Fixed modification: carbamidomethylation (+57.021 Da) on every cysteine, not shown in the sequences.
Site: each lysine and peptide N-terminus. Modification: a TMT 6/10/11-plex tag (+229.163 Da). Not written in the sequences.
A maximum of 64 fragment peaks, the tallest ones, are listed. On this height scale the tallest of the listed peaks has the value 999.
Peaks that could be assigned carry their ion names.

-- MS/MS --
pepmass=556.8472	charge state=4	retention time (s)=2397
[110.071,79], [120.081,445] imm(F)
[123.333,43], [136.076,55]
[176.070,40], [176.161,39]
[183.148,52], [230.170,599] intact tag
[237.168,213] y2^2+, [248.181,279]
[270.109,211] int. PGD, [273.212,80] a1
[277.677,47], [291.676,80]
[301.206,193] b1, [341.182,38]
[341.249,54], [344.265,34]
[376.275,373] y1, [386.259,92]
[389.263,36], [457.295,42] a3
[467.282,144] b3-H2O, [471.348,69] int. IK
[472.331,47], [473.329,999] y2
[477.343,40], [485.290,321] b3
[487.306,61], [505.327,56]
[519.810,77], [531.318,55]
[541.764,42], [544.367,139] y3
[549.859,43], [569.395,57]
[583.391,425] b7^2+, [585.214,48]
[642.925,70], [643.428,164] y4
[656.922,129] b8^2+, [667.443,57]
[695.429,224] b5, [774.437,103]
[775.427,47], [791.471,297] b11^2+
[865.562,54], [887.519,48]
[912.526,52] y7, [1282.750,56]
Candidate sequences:
* APSPIIKFPGDVAPK | 99%
Modified residues: only the fixed ones; Chemical formula: C97[13C]12H177N20[15N]3O25; Calculated mass: 2223.3600 Da; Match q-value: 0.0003; Organism: Homo sapiens; Cleavage: one end was not made by the enzyme

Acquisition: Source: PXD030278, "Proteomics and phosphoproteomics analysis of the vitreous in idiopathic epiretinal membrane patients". Sample from Homo sapiens. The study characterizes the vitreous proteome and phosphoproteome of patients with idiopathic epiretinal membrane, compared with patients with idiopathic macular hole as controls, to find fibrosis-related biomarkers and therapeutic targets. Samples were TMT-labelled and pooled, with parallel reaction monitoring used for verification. Conditions of this sample: material: vitreous humor. The digesting enzyme was trypsin. Fragmentation was carried out by HCD, with Orbitrap Exploris 480 as the instrument.